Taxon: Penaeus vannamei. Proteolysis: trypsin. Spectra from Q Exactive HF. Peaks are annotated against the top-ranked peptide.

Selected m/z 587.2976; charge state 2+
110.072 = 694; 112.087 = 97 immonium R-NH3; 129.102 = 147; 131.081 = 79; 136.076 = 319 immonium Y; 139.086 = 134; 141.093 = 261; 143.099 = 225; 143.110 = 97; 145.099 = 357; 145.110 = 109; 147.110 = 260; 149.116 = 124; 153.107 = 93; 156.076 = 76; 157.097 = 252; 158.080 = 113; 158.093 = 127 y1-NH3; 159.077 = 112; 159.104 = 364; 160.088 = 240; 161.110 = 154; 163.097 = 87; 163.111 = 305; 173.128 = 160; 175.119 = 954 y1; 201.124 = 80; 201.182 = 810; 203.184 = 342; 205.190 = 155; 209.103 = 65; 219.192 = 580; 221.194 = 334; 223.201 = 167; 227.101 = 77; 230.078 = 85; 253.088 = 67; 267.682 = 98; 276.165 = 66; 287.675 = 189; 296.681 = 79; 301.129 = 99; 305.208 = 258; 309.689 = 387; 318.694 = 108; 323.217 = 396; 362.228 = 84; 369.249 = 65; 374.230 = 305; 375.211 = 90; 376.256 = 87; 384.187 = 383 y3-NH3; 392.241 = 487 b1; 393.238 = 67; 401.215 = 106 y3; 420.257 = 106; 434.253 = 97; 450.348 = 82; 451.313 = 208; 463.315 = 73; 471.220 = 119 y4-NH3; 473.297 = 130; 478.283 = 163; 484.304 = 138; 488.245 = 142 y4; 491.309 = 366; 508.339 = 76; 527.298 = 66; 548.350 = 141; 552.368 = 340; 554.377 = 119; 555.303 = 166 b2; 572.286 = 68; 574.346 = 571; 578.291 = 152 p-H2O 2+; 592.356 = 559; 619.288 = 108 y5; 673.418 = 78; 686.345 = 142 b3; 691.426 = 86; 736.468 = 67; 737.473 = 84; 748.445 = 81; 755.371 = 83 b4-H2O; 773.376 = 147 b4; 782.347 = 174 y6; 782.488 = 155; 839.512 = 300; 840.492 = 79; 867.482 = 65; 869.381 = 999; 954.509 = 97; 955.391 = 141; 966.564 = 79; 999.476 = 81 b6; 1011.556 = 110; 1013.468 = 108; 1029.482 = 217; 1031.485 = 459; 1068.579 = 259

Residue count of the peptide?
Peptide length = 7 residues.

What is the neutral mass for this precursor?
Neutral mass: 1172.581 Da; formula: (m/z − 1.00728) × 2.

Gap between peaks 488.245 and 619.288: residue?
They sit 131.043 apart, and that matches methionine (M) (residue mass 131.040).

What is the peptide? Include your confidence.
  [iTRAQ8plex]-SYMSPER: 0.95

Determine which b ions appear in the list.
b1, b2, b3, b4 and b6.